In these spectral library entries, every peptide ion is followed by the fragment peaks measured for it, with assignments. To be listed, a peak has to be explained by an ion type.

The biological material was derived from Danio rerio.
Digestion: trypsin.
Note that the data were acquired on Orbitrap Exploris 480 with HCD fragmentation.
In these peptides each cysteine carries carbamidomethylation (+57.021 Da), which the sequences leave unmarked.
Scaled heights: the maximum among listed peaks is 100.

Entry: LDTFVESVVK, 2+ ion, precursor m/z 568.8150
120.081(100) imm. F
129.102(9) y_1-H2O+
130.086(9) y_1-NH3+
147.114(11) y_1+
201.124(36) a_2+
229.119(46) b_2+
229.153(9) y_2-NH3+
246.182(9) y_2+
268.168(9) int. SVV-H2O
286.177(68) int. SVV
432.282(13) y_4+
561.325(15) y_5+
660.397(24) y_6+
807.453(12) y_7+
908.510(17) y_8+
1023.539(25) y_9+
Probability correct: 99%

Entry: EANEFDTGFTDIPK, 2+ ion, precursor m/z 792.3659
120.081(22) imm. F
129.102(21) y_1-H2O+
173.092(31) a_2+
183.077(33) b_2-H2O+
201.089(20) b_2+
244.094(37) int. NE
244.166(100) y_2+
297.119(65) b_3-H2O+
315.129(40) b_3+
357.252(27) y_3+
426.166(23) b_4-H2O+
720.400(21) y_6+
777.420(42) y_7+
878.451(41) y_8+
993.488(79) y_9+
1140.562(79) y_10+
Probability correct: 99%